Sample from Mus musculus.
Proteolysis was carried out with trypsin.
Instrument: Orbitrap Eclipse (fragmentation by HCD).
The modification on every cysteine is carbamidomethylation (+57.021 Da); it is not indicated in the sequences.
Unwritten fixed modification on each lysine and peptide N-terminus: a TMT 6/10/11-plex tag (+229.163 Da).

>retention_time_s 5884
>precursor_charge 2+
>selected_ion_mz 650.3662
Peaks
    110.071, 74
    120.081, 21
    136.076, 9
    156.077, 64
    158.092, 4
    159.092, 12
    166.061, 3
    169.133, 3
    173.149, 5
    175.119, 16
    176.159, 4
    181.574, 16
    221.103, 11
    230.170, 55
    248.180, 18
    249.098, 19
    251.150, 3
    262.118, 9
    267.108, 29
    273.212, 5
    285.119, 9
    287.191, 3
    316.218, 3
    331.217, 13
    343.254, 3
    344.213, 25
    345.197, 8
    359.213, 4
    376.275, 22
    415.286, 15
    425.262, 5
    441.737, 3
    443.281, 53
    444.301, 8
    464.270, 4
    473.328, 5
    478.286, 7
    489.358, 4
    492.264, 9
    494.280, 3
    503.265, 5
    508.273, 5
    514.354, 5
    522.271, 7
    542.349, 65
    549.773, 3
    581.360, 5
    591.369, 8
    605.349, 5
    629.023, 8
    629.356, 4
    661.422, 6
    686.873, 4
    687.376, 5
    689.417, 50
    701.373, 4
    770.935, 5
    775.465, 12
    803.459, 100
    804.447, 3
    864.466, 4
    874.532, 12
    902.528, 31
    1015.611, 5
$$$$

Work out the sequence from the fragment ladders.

With m/z 650.3662 and charge 2+, the precursor has a neutral mass of 1298.718 Da.

b series, N-terminal residue first, counted from a proton (1.007):
b1 344.213: +343.206 = N with the terminal +229.16
b2 443.281: +99.068 = V
b3 542.349: +99.068 = V
b4 689.417: +147.068 = F
b5 803.459: +114.042 = N
b6 902.528: +99.069 = V
b7 1015.611: +113.083 = L/I
Mass difference, last b ion to MH+ minus H2O: 266.10 = perhaps E + H (order unknown)

These singly charged ions give only part of the sequence: NVVFNVL[266.10]. L stands for leucine or isoleucine, which have the same mass.

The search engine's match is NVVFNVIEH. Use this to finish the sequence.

EH weighs 266.102, for the gap of 266.10.
The peptide's calculated mass is 1298.719 Da.

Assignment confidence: 99%
Interpreted peaks: 110.071 [immonium H] | 120.081 [immonium F] | 156.077 [y1] | 230.170 [intact tag] | 262.118 [int(FN)] | 267.108 [y2-H2O] | 285.119 [y2] | 316.218 [a1] | 344.213 [b1] | 415.286 [a2] | 443.281 [b2] | 514.354 [a3] | 542.349 [b3] | 661.422 [a4] | 689.417 [b4] | 775.465 [a5] | 803.459 [b5] | 874.532 [a6] | 902.528 [b6] | 1015.611 [b7]